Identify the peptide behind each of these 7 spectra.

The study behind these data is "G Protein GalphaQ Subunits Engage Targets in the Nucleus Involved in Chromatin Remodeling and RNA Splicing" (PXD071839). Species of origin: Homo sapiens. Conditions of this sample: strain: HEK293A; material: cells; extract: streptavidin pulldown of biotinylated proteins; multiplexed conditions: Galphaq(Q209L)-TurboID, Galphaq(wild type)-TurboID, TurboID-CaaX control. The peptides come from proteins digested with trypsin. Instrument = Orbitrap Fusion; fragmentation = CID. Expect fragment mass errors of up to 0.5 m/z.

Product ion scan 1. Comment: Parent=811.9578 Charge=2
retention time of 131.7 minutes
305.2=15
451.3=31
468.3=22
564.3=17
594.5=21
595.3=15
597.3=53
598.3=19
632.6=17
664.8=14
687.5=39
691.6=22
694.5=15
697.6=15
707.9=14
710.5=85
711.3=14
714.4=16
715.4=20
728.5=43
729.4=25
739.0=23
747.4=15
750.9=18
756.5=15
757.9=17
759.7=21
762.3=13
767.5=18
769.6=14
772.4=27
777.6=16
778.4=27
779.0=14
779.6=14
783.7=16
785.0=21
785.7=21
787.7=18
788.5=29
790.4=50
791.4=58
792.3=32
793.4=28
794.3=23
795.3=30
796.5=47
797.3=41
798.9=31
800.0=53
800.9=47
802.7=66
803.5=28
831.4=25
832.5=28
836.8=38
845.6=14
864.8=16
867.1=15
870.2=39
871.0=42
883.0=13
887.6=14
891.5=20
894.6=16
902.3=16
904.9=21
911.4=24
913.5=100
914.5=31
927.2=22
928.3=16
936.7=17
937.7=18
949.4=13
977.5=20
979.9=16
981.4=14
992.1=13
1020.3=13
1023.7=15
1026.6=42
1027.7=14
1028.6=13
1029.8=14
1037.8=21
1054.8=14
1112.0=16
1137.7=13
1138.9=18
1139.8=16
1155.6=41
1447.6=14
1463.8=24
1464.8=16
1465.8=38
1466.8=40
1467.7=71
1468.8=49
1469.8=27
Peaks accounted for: y6 at 687.5 | y8 +PE at 913.5 | y9 +I at 1026.6 | y10 +E at 1155.6 | b1 +(tmtpro)-Y at 468.3 | b2 +E at 597.3 | b3 +I at 710.5 | y10-H2O at 1137.7 | precursor-H2O^2 at 802.7 | b2 13C at 598.3 | b3 13C at 711.3 | y8 13C at 914.5 | y9 13C at 1027.7
Peptide: (tmtpro)-YEIPESLLAQR
Confidence: strong
Runners-up: none
Precursor error: +0.6 ppm
Backbone bonds with an ion: 4 of 10
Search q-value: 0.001
Protein: Synaptotagmin-like protein 4 (SYTL4, Q96C24)
Location: 430-440
Species: Homo sapiens

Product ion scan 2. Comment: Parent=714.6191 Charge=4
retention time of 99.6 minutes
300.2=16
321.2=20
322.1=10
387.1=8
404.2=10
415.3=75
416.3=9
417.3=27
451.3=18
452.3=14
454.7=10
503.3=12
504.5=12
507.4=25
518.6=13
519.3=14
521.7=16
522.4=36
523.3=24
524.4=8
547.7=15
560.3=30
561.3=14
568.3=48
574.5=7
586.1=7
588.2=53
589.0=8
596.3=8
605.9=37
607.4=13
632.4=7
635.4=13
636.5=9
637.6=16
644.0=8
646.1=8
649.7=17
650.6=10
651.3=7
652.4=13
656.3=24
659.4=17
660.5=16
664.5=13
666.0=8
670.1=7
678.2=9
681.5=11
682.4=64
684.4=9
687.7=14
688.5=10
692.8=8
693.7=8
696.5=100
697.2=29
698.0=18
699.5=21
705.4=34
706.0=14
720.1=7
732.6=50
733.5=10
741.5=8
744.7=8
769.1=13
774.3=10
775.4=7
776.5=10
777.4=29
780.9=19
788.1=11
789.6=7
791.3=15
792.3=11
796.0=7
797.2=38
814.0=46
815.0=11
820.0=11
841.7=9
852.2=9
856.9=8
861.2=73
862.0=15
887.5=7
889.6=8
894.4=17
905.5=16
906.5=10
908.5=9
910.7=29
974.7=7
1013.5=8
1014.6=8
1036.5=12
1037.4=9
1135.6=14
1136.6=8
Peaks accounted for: y3 +EIR at 417.3 | y7^2 at 588.2 | y9^2 +C(cam)E at 732.6 | y10^2 +E at 797.2 | y11^2 +Q at 861.2 | y11^3 at 574.5 | y12^2 +V at 910.7 | y13^2 +Q at 974.7 | b1 +(tmtpro)-V at 404.2 | b4 +EDE at 777.4 | b5 +M at 908.5 | b6 +Q at 1036.5 | b7 +V at 1135.6 | b11^2 at 841.7 | b6 13C at 1037.4 | b7 13C at 1136.6
Peptide: (tmtpro)-VEDEMQVQEC(cam)EPEK(tmtpro)VEIR
Confidence: very strong
Runners-up: none
Precursor error: +4.7 ppm
Backbone bonds with an ion: 9 of 17
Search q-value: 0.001
Protein: KN motif and ankyrin repeat domain-containing protein 1 (KANK1, Q14678)
Location: 1063-1080
Species: Homo sapiens

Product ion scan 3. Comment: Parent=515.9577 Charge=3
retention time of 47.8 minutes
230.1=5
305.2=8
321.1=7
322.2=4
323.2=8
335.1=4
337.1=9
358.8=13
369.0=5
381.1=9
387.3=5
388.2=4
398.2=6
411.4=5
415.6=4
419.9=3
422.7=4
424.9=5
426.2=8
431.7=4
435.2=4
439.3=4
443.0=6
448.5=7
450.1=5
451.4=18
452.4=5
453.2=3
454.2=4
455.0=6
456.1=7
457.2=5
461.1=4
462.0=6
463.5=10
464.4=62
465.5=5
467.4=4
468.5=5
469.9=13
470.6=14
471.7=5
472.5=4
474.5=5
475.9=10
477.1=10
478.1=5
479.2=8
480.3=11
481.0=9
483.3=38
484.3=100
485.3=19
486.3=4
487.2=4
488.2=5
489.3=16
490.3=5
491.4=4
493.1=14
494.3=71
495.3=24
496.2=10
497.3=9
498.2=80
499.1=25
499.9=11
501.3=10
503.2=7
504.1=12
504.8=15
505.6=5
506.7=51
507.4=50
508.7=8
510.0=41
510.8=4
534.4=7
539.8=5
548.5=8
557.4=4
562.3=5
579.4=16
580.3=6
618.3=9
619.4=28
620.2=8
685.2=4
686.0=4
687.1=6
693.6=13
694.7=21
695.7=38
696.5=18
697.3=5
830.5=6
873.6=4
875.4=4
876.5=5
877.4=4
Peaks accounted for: y1 +K(tmtpro) at 451.4 | y2 +Q at 579.4 | y6^2 at 464.4 | b3 +(tmtpro)-GQE at 619.4 | b7^2 at 484.3 | b8^2 +Q at 548.5 | b4^2 or y3^2 at 358.8 | precursor-H2O^3 at 510.0 | y1 13C at 452.4 | y2 13C at 580.3 | b3 13C at 620.2
Peptide: (tmtpro)-GQEPGGHQK(tmtpro)
Confidence: very strong
Runners-up: none
Precursor error: -2.8 ppm
Backbone bonds with an ion: 3 of 8
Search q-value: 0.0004
Protein: Microtubule-associated serine/threonine-protein kinase 2 (MAST2, Q6P0Q8)
Location: 1775-1783
Species: Homo sapiens

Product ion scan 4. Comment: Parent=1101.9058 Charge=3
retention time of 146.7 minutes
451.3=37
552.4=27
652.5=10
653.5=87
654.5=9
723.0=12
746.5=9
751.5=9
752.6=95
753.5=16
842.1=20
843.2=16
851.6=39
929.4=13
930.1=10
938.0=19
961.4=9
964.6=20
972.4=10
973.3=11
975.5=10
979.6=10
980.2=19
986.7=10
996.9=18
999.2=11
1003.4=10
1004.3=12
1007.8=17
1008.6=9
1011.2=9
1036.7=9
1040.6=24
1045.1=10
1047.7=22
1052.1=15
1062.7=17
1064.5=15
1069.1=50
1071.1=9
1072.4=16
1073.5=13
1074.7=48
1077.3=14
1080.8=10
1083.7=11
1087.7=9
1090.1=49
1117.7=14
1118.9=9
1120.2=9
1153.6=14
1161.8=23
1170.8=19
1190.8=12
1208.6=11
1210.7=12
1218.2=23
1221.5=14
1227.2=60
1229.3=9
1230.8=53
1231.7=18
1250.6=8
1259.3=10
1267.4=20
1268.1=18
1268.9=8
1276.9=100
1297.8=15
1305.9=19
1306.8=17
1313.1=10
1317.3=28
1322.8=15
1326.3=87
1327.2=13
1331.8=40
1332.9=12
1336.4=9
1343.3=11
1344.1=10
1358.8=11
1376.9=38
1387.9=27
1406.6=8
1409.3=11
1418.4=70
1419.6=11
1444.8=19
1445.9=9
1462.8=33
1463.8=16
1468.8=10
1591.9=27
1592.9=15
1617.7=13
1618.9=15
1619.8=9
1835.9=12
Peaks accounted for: y1 +K(tmtpro) at 451.3 | y2 +T at 552.4 | y3 +T at 653.5 | y4 +V at 752.6 | y5 +V at 851.6 | y6 +L at 964.6 | y8 +DM at 1210.7 | y9 +S at 1297.8 | y11 +GN at 1468.8 | b5 at 746.5 | b8 +EEL at 1117.7 | b9 +L at 1230.8 | b10 +T at 1331.8 | b11 +M at 1462.8 | b12 +E at 1591.9 | b14 +DE at 1835.9 | b16^2 +GN at 1004.3 | b17^2 +S at 1047.7 | b19^2 +DM at 1170.8 | b20^2 +L at 1227.2 | b21^2 +V at 1276.9 | b22^2 +V at 1326.3 | b23^2 +T at 1376.9 | b11-H2O at 1444.8 | b15-H2O^2 at 938.0 | b22-H2O^2 at 1317.3 | b24-H2O^2 at 1418.4 | y3 13C at 654.5 | y4 13C at 753.5 | b8 13C at 1118.9 | b9 13C at 1231.7 | b10 13C at 1332.9 | b11-H2O 13C at 1445.9 | b11 13C at 1463.8 | b12 13C at 1592.9
Peptide: (tmtpro)-ASSPVEELLTMEDEGNSDMLVVTTK(tmtpro)
Confidence: very strong
Runners-up: none
Precursor error: +6.0 ppm
Backbone bonds with an ion: 15 of 24
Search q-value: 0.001
Protein: Tax1-binding protein 1 (TAX1BP1, Q86VP1)
Location: 122-146
Species: Homo sapiens

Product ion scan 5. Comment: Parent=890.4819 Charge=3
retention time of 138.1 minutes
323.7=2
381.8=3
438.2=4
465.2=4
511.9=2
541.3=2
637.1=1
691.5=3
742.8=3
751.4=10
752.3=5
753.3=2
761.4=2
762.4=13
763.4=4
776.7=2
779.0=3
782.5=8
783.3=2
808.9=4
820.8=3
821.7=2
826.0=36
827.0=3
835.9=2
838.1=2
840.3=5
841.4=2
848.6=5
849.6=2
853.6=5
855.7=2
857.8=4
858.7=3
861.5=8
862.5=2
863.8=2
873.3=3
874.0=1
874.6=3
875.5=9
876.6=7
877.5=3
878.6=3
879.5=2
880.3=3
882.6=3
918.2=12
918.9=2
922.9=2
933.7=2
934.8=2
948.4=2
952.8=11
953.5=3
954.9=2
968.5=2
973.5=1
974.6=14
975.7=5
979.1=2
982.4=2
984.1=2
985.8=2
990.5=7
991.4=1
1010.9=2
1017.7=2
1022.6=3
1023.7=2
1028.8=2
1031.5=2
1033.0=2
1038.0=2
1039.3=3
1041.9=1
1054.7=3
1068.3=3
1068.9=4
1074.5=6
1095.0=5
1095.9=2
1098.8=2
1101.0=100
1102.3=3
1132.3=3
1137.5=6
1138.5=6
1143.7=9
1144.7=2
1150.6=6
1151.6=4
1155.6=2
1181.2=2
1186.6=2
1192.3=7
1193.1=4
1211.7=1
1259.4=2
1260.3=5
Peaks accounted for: y6 at 751.4 | y7 +M at 882.6 | y8 +A at 953.5 | y10 +TT at 1155.6 | y15^2 at 848.6 | b4 at 762.4 | b5 +V at 861.5 | b6 +I at 974.6 | y6 13C at 752.3 | b4 13C at 763.4 | b5 13C at 862.5 | b6 13C at 975.7
Peptide: (tmtpro)-MNLVVIPDSLQTTAMPQTLHR
Confidence: strong
Runners-up: none
Precursor error: -4.7 ppm
Backbone bonds with an ion: 7 of 20
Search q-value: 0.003
Protein: Immunoglobulin superfamily member 3 (IGSF3, O75054)
Location: 137-157
Species: Homo sapiens

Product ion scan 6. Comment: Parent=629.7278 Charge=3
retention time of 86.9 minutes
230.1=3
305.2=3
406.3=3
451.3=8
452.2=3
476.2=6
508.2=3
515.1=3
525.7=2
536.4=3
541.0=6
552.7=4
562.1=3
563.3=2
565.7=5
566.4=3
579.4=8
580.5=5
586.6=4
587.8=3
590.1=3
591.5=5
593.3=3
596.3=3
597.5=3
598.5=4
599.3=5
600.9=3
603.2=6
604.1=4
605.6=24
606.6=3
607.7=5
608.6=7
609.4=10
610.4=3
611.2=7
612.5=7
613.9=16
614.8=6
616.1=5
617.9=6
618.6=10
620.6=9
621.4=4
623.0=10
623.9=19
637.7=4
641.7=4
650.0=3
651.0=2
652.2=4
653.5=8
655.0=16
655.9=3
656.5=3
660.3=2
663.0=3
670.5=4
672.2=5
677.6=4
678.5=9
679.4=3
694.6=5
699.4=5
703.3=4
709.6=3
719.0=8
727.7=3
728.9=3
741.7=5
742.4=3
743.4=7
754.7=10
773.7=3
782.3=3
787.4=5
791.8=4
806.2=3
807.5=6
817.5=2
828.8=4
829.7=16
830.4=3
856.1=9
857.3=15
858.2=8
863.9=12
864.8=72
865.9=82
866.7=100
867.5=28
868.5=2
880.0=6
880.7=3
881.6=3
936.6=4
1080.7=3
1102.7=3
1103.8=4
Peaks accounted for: y1 +K(tmtpro) at 451.3 | y2 +Q at 579.4 | y3 +V at 678.5 | y4 +E at 807.5 | y5 +E at 936.6 | b1 +(tmtpro)-T at 406.3 | b4 +LK(tmtpro)E at 1080.7 | b5^2 +E at 605.6 | b6^2 +V at 655.0 | b7^2 +Q at 719.0 | precursor-H2O^3 at 623.9 | y1 13C at 452.2 | y3 13C at 679.4
Peptide: (tmtpro)-TLK(tmtpro)EEVQK(tmtpro)
Confidence: strong
Runners-up: none
Precursor error: -2.3 ppm
Backbone bonds with an ion: 6 of 7
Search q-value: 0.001
Protein: Kinetochore protein NDC80 homolog (NDC80, O14777)
Location: 502-509
Species: Homo sapiens

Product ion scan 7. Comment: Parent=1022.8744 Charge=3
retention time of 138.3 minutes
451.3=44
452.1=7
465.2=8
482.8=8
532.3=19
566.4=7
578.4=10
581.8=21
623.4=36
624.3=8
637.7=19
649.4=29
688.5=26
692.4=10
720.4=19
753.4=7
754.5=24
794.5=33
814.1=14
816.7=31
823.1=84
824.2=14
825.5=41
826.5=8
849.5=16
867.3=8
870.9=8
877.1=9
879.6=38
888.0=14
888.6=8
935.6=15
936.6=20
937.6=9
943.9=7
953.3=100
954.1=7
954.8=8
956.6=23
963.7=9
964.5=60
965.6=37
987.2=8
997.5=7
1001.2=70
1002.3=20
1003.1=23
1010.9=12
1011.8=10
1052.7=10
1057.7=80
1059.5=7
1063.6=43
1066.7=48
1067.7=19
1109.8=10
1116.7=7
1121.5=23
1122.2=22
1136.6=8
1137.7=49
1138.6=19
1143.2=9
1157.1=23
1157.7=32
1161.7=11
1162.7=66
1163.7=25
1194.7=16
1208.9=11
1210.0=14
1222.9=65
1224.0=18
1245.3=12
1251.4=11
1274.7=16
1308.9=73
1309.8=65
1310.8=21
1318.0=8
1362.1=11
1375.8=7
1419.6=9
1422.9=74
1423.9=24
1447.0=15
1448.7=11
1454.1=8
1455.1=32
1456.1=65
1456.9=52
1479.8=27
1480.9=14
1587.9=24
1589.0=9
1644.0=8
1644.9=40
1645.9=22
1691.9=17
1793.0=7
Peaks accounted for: y1 +K(tmtpro) at 451.3 | y2 +D at 566.4 | y3 +G at 623.4 | y4 +M at 754.5 | y5 +A at 825.5 | y7 +IQ at 1066.7 | y8 +A at 1137.7 | y9 +H at 1274.7 | y10 +T at 1375.8 | y10^2 at 688.5 | y12 +PD at 1587.9 | y12^2 at 794.5 | y13 +G at 1644.9 | y13^2 at 823.1 | y14^2 +I at 879.6 | y15^2 +F at 953.3 | y18^2 +DVV at 1109.8 | y21^2 +AAE at 1245.3 | b1 +(tmtpro)-C(cam) at 465.2 | b2 +L at 578.4 | b3 +A at 649.4 | b4 +A at 720.4 | b5 +E at 849.5 | b6 +D at 964.5 | b6^2 at 482.8 | b7 +V at 1063.6 | b8 +V at 1162.7 | b10 +FI at 1422.9 | b11 +G at 1479.8 | b13 +PD at 1691.9 | b14 +T at 1793.0 | b16^2 +HA at 1001.2 | b17^2 +I at 1057.7 | b18^2 +Q at 1121.5 | b19^2 +A at 1157.1 | b20^2 +M at 1222.9 | b21^2 +G at 1251.4 | b22^2 +D at 1308.9 | y6-H2O at 935.6 | b14-H2O^2 at 888.0 | b15-H2O^2 at 956.6 | y6-NH3 or a6 at 936.6 | y3 13C at 624.3 | y5 13C at 826.5 | y7 13C at 1067.7 | y8 13C at 1138.6 | b8 13C at 1163.7 | b10 13C at 1423.9 | b11 13C at 1480.9 | y12 13C at 1589.0 | y13 13C at 1645.9
Peptide: (tmtpro)-C(cam)LAAEDVVFIGPDTHAIQAMGDK(tmtpro)
Confidence: very strong
Runners-up: none
Precursor error: +6.6 ppm
Backbone bonds with an ion: 21 of 22
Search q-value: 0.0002
Protein: Propionyl-CoA carboxylase alpha chain, mitochondrial (PCCA, P05165)
Location: 155-177
Species: Homo sapiens